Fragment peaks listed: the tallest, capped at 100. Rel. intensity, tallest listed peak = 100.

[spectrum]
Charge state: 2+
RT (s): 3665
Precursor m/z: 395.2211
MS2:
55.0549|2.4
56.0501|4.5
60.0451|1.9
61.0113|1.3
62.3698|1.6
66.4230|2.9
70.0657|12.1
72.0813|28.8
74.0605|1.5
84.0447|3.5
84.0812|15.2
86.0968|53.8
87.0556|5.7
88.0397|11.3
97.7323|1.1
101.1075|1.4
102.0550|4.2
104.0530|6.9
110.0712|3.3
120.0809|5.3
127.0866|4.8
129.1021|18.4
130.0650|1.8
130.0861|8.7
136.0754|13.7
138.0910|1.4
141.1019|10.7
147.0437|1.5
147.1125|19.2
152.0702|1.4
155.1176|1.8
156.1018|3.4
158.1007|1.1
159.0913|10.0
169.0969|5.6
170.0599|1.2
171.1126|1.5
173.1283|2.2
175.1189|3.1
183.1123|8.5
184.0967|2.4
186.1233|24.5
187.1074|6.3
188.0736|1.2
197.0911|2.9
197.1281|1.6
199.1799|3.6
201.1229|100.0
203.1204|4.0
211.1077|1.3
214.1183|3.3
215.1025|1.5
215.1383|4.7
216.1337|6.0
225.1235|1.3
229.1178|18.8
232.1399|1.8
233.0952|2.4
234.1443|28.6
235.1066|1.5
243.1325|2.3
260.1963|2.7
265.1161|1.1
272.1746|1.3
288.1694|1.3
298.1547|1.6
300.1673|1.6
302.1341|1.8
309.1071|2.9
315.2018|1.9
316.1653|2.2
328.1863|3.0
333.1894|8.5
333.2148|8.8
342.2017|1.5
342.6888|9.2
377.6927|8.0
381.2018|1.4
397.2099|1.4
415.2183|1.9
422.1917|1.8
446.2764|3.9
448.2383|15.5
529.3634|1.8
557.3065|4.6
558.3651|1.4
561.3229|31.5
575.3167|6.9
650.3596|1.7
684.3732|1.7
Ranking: {"DLLDVSK": "confident, 98%"}
Mods: none; Theoretical neutral mass: 788.4280 Da; Precursor mass error: -0.4 ppm; Backbone bonds with an ion: 5 of 6
Peak labels: 60.0451 immonium S, 72.0813 immonium V, 84.0812 immonium K-NH3, 86.0968 immonium L/I, 88.0397 a1, 101.1075 immonium K, 129.1021 y1-H2O, 130.0861 y1-NH3, 147.1125 y1, 169.0969 int(VS-H2O), 187.1074 int(VS), 201.1229 a2, 211.1077 b2-H2O, 215.1025 int(DV), 216.1337 y2-H2O, 229.1178 b2, 234.1443 y2, 302.1341 int(DVS), 315.2018 y3-H2O, 328.1863 int(LDV), 333.2148 y3, 342.2017 b3, 415.2183 int(LDVS), 448.2383 y4, 561.3229 y5

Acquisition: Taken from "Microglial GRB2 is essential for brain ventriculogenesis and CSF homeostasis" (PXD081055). Species of origin: Mus musculus. Recorded for this sample: material: whole brain; genotype: microglia-specific Grb2 knockout (Cx3cr1-Cre Grb2 fl/fl); health: hydrocephalus. Enzyme: trypsin. Tandem mass spectra were obtained on Q Exactive Plus by means of HCD fragmentation.